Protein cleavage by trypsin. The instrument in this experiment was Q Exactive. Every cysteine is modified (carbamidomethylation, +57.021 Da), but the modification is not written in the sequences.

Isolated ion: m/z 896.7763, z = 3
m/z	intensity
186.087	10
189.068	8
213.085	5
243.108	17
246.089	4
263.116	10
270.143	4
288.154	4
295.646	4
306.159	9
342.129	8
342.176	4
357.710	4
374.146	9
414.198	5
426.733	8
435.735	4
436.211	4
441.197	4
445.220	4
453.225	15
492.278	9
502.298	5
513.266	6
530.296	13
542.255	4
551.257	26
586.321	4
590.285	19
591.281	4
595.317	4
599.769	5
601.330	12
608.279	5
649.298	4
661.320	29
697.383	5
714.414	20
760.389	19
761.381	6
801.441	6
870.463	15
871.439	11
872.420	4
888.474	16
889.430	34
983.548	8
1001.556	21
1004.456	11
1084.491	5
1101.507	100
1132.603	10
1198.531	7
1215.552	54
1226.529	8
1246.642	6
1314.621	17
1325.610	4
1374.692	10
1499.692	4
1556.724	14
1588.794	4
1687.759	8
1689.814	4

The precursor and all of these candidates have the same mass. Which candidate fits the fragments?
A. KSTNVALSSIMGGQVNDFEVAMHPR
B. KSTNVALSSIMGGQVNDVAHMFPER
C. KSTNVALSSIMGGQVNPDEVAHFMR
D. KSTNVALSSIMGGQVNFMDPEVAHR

The answer is KSTNVALSSIMGGQVNPDEVAHFMR, option C. Matched b and y fragment ions: 20 for A, 19 for B, 28 for C and 19 for D.

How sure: near certain
Identified fragments: internal-GQ 186.087, internal-MG 189.068, internal-PD 213.085, internal-GGQ 243.108, internal-MGG 246.089, internal-LSS-H2O 270.143, internal-LSS 288.154, y4(2+) 295.646, y2 306.159, internal-PDE 342.129, internal-QVN 342.176, b7(2+) 357.710, internal-MGGQ 374.146, b4-NH3 414.198, b9-H2O(2+) 435.735, y7-H2O(2+) 436.211, internal-PDEV 441.197, y7(2+) 445.220, y3 453.225, b10-H2O(2+) 492.278, a5 502.298, b5-NH3 513.266, b5 530.296, y9-H2O(2+) 542.255, y9(2+) 551.257, y4 590.285, b12(2+) 595.317, y10-NH3(2+) 599.769, b6 601.330, y10(2+) 608.279, y11-NH3(2+) 649.298, y5 661.320, b7-NH3 697.383, b7 714.414, y6 760.389, b8 801.441, b9-H2O 870.463, b9-NH3 871.439, b9 888.474, y7 889.430, b10-H2O 983.548, b10 1001.556, y8 1004.456, y9-NH3 1084.491, y9 1101.507, b11 1132.603, y10-NH3 1198.531, y10 1215.552, b13 1246.642, y11 1314.621, b14 1374.692, y13 1499.692, y14 1556.724, y15 1687.759